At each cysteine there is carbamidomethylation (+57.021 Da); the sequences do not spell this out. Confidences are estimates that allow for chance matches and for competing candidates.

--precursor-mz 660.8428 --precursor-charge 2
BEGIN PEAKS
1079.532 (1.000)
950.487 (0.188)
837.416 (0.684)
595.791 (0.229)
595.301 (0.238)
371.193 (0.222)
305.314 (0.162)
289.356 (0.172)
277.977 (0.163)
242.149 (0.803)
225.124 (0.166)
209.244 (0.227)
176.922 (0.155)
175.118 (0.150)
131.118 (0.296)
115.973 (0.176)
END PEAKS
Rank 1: LQEIEEFKER
Probability correct: 90%
Also possible: nothing close
PTMs: none; Calculated monoisotopic mass: 1319.6721 Da; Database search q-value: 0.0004; Protein's organism: Homo sapiens; Observed mass: 1319.671 Da; Order taken from the database: L1-Q2, E5-E9
Peak annotations: 175.118: y1; 837.416: y6; 950.487: y7; 1079.532: y8; 242.149: b2; 371.193: b3; 595.791: y9-NH3^2+; 225.124: b2-NH3; 595.301: b5-H2O

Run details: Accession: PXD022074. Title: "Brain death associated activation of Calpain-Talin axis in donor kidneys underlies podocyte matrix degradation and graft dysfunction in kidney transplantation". The sample was taken from Homo sapiens. Sample details: run type: fraction series; material: kidney cortex biopsy, pooled; fraction: gel slice 24. Enzyme: trypsin. Tandem mass spectra were obtained on Q Exactive HF.